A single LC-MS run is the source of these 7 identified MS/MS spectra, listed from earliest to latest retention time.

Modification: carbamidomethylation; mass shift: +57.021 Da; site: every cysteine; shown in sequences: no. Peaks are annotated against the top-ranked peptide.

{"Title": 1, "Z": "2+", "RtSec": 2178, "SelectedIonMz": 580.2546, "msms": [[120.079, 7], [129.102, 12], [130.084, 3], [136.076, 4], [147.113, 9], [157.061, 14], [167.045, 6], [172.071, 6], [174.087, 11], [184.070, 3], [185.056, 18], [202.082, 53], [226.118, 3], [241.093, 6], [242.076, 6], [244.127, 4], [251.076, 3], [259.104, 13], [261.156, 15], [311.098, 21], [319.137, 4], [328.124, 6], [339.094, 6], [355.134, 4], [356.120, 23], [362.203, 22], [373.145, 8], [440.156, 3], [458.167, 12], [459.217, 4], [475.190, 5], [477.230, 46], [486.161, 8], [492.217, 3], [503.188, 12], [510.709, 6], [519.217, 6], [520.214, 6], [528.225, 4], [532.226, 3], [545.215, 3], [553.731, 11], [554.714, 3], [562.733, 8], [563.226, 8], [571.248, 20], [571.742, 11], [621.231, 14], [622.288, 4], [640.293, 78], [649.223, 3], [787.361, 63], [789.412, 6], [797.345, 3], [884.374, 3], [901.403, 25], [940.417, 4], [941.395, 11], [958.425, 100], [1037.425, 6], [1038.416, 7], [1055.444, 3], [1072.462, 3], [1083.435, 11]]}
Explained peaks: 147.11 = y1 | 261.16 = y2 | 362.20 = y3 | 477.23 = y4 | 640.29 = y5 | 787.36 = y6 | 901.40 = y7 | 958.43 = y8 | 1072.46 = y9 | 202.08 = b2 | 259.10 = b3 | 373.15 = b4 | 520.21 = b5 | 129.10 = y1-H2O | 130.08 = y1-NH3 | 244.13 = y2-NH3 | 459.22 = y4-H2O | 622.29 = y5-H2O | 884.37 = y7-NH3 | 940.42 = y8-H2O | 941.40 = y8-NH3 | 1055.44 = y9-NH3 | 528.23 = y9-NH3^2 | 184.07 = b2-H2O | 185.06 = b2-NH3 | 241.09 = b3-H2O | 242.08 = b3-NH3 | 355.13 = b4-H2O | 356.12 = b4-NH3 | 503.19 = b5-NH3 | 174.09 = a2 | 492.22 = a5 | 571.25 = precursor-H2O^2 | 571.74 = precursor-NH3^2 | 172.07 = internal NG | 120.08 = imm(F) | 136.08 = imm(Y)
Leading candidate: SNGNFYDTNK
Chance of being right: 99%
Also possible: none found
Order not fixed by the main ion series: none

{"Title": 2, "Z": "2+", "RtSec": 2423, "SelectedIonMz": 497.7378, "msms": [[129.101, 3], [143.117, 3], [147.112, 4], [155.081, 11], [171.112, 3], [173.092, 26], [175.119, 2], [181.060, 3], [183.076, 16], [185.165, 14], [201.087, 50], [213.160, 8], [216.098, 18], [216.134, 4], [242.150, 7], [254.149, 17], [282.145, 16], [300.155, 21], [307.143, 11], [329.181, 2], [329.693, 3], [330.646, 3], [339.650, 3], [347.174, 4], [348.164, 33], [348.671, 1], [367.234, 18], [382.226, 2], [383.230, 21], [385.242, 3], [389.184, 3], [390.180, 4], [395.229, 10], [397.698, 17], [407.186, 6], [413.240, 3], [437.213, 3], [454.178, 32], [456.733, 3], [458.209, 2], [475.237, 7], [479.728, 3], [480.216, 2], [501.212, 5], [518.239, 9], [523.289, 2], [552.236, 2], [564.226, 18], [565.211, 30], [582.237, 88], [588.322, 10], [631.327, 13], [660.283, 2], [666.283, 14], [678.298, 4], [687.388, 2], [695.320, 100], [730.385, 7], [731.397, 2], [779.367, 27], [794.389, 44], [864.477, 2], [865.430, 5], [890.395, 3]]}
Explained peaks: 147.11 = y1 | 307.14 = y2 | 454.18 = y3 | 582.24 = y4 | 695.32 = y5 | 348.16 = y5^2 | 794.39 = y6 | 397.70 = y6^2 | 865.43 = y7 | 201.09 = b2 | 300.16 = b3 | 413.24 = b4 | 129.10 = y1-H2O | 390.18 = y3-CH4SO | 518.24 = y4-CH4SO | 564.23 = y4-H2O | 565.21 = y4-NH3 | 631.33 = y5-CH4SO | 678.30 = y5-NH3 | 339.65 = y5-NH3^2 | 389.18 = y6-NH3^2 | 183.08 = b2-H2O | 282.15 = b3-H2O | 395.23 = b4-H2O | 523.29 = b5-H2O | 173.09 = a2 | 385.24 = a4 | 143.12 = internal AV-CO | 171.11 = internal AV | 185.17 = internal VI-CO | 213.16 = internal VI | 242.15 = internal IQ
Leading candidate: EAVIQM[+15.9949]CK
Chance of being right: 99%
Also possible: none found
Order not fixed by the main ion series: none
Another precursor seems to contribute: SQLNDFDR (2+), giving 175.12 = y1 | 216.10 = b2 | 329.18 = b3 | 437.21 = y3 | 552.24 = y4 | 666.28 = y5 | 779.37 = y6

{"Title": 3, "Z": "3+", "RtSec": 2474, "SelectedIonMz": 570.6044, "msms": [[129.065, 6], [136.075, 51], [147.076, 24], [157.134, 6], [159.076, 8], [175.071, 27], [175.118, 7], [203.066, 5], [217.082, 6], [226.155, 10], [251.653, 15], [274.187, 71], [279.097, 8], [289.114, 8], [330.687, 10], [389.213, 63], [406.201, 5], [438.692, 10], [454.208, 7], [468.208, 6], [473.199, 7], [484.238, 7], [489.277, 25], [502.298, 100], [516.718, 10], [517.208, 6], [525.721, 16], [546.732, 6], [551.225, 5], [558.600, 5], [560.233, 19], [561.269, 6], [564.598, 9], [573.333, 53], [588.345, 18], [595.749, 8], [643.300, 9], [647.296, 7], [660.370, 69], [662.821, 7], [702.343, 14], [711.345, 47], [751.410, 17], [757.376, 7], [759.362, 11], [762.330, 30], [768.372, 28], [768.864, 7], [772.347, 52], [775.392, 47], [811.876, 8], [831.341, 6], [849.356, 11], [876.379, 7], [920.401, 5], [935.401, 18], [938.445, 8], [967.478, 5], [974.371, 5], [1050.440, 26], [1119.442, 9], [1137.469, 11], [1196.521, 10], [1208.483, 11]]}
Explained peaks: 175.12 = y1 | 274.19 = y2 | 389.21 = y3 | 502.30 = y4 | 251.65 = y4^2 | 573.33 = y5 | 660.37 = y6 | 330.69 = y6^2 | 775.39 = y7 | 938.45 = y8 | 662.82 = y11^2 | 711.35 = y12^2 | 768.37 = y13^2 | 811.88 = y14^2 | 175.07 = b2 | 289.11 = b3 | 643.30 = b6 | 772.35 = b7 | 935.40 = b8 | 468.21 = b8^2 | 1050.44 = b9 | 525.72 = b9^2 | 1137.47 = b10 | 757.38 = y7-H2O | 702.34 = y12-H2O^2 | 759.36 = y13-H2O^2 | 516.72 = b9-H2O^2 | 517.21 = b9-NH3^2 | 1119.44 = b10-H2O | 560.23 = b10-H2O^2 | 595.75 = b11-H2O^2 | 147.08 = a2 | 564.60 = precursor-H2O^3 | 159.08 = internal SA | 203.07 = internal DS | 226.16 = internal PK | 279.10 = internal YD | 484.24 = internal PKEE | 762.33 = internal PKEEYD | 136.08 = imm(Y)
Leading candidate: SSNPKEEYDSAIDVR
Chance of being right: 99%
Also possible: none found
Order not fixed by the main ion series: K5-E6

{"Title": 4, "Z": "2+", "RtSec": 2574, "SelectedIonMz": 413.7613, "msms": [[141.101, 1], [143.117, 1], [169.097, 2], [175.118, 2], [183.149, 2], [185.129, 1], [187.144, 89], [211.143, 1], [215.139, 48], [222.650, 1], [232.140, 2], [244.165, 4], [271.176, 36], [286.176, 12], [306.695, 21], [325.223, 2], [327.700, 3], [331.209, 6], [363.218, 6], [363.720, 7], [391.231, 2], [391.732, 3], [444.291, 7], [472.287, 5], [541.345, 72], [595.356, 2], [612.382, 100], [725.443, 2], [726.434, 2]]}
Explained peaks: 175.12 = y1 | 232.14 = y2 | 331.21 = y3 | 444.29 = y4 | 222.65 = y4^2 | 541.35 = y5 | 271.18 = y5^2 | 612.38 = y6 | 306.70 = y6^2 | 215.14 = b2 | 286.18 = b3 | 595.36 = y6-NH3 | 187.14 = a2 | 141.10 = internal AP-CO | 169.10 = internal AP | 183.15 = internal PI-CO | 185.13 = internal IA | 211.14 = internal PI
Leading candidate: TIAPIVGR
Chance of being right: 99%
Also possible: none found
Order not fixed by the main ion series: T1-I2

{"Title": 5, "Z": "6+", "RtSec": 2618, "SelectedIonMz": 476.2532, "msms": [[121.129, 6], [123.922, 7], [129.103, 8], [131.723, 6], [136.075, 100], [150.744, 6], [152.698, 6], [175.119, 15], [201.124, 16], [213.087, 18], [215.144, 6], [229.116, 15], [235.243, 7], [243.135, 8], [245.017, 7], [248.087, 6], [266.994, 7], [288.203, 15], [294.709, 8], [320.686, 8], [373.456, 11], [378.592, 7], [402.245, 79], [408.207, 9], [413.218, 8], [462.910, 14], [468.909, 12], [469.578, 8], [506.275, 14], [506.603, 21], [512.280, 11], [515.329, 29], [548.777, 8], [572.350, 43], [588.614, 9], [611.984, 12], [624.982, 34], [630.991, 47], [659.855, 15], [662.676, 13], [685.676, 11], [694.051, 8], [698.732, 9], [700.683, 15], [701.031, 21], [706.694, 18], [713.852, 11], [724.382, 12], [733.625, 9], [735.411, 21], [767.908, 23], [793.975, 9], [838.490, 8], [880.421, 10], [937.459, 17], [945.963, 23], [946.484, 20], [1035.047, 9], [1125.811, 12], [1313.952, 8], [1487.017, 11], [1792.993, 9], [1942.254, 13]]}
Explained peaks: 175.12 = y1 | 288.20 = y2 | 402.25 = y3 | 515.33 = y4 | 572.35 = y5 | 735.41 = y6 | 129.10 = b2^2 | 767.91 = b13^2 | 512.28 = b13^3 | 611.98 = b16^3 | 945.96 = b17^2 | 630.99 = b17^3 | 706.69 = b19^3 | 937.46 = b17-NH3^2 | 201.12 = internal EV-CO | 213.09 = internal PD | 229.12 = internal EV | 136.08 = imm(Y)
Leading candidate: KKETEVHEKPSQLPDSGLNYGLNIR
Chance of being right: 90%
Also possible: none found
Order not fixed by the main ion series: E3-L13, P14-S16, L18-N19

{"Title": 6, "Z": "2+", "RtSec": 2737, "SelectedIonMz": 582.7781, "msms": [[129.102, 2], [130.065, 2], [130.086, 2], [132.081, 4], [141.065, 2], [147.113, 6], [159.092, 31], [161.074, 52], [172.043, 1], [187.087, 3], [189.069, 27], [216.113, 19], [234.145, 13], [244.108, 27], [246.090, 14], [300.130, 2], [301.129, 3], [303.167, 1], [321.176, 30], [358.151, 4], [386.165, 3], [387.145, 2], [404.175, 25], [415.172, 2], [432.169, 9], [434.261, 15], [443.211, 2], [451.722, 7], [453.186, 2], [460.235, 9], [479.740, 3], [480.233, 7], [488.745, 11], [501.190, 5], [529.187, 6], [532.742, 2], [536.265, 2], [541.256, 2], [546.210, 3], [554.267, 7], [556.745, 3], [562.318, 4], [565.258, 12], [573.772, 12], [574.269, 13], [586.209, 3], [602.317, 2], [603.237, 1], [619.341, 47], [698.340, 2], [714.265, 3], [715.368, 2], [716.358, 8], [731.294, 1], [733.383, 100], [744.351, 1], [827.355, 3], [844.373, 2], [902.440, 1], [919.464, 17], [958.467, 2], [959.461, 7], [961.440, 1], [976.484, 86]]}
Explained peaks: 147.11 = y1 | 234.15 = y2 | 321.18 = y3 | 434.26 = y4 | 562.32 = y5 | 619.34 = y6 | 733.38 = y7 | 919.46 = y8 | 460.24 = y8^2 | 976.48 = y9 | 488.75 = y9^2 | 554.27 = y10^2 | 189.07 = b2 | 246.09 = b3 | 432.17 = b4 | 546.21 = b5 | 603.24 = b6 | 731.29 = b7 | 844.37 = b8 | 129.10 = y1-H2O | 130.09 = y1-NH3 | 303.17 = y3-H2O | 602.32 = y6-NH3 | 715.37 = y7-H2O | 716.36 = y7-NH3 | 902.44 = y8-NH3 | 451.72 = y8-NH3^2 | 958.47 = y9-H2O | 959.46 = y9-NH3 | 479.74 = y9-H2O^2 | 480.23 = y9-NH3^2 | 529.19 = b5-NH3 | 586.21 = b6-NH3 | 714.27 = b7-NH3 | 827.36 = b8-NH3 | 161.07 = a2 | 404.18 = a4 | 573.77 = precursor-H2O^2 | 574.27 = precursor-NH3^2 | 216.11 = internal GW-CO | 244.11 = internal GW | 300.13 = internal NGQ | 301.13 = internal WN | 358.15 = internal GWN | 415.17 = internal GWNG | 159.09 = imm(W)
Leading candidate: GMGWNGQLSSK
Chance of being right: 99%
Also possible: none found
Order not fixed by the main ion series: none

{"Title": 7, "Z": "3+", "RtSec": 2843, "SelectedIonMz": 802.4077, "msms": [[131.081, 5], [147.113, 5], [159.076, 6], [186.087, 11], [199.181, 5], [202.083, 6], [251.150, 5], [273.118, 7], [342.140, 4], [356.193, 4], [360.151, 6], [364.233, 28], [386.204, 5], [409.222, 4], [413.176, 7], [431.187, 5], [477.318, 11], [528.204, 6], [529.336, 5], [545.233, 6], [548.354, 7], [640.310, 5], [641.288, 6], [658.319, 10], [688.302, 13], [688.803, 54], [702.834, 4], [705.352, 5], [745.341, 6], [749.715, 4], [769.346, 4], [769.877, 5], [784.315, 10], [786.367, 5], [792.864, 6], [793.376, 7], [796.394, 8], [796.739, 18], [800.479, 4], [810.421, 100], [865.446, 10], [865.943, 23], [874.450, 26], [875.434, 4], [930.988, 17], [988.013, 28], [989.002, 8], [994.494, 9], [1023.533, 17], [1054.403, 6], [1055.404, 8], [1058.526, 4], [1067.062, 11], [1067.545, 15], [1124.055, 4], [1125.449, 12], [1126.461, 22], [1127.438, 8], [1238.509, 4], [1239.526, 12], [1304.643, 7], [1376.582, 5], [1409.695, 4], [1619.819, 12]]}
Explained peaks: 409.22 = y3 | 994.49 = y8 | 1409.70 = y12 | 705.35 = y12^2 | 1619.82 = y14 | 810.42 = y14^2 | 874.45 = y15^2 | 930.99 = y16^2 | 988.01 = y17^2 | 1023.53 = y18^2 | 1124.06 = y20^2 | 749.72 = y20^3 | 159.08 = b2 | 273.12 = b3 | 360.15 = b4 | 431.19 = b5 | 545.23 = b6 | 658.32 = b7 | 786.37 = b8 | 865.45 = y15-H2O^2 | 865.94 = y15-NH3^2 | 1058.53 = y19-NH3^2 | 342.14 = b4-H2O | 413.18 = b5-H2O | 528.20 = b6-NH3 | 640.31 = b7-H2O | 641.29 = b7-NH3 | 769.35 = b8-NH3 | 131.08 = a2 | 796.39 = precursor-H2O^3 | 796.74 = precursor-NH3^3 | 186.09 = internal AN | 202.08 = internal NS | 356.19 = internal NLQ | 386.20 = internal SANL
Leading candidate: SANSANLQPITTNVVNEKDAYR
Chance of being right: 90%
Also possible: none found
Order not fixed by the main ion series: S1-A2, P9-I10, T11-V14, V15-D19, A20-R22

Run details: Sample origin: Schizosaccharomyces pombe. Experimental condition: strain: h- cwf28-TAP::KanMX4; genotype: Cwf28 C-terminally TAP-tagged; material: tandem affinity purification eluate from cells; treatment: bait: Cwf28-TAP; medium: YE + 5S, 32 °C; extract: tandem affinity purification, tryptic digest. The enzyme used for digestion was trypsin. Spectra were acquired by HCD fragmentation; the instrument was LTQ Orbitrap Elite.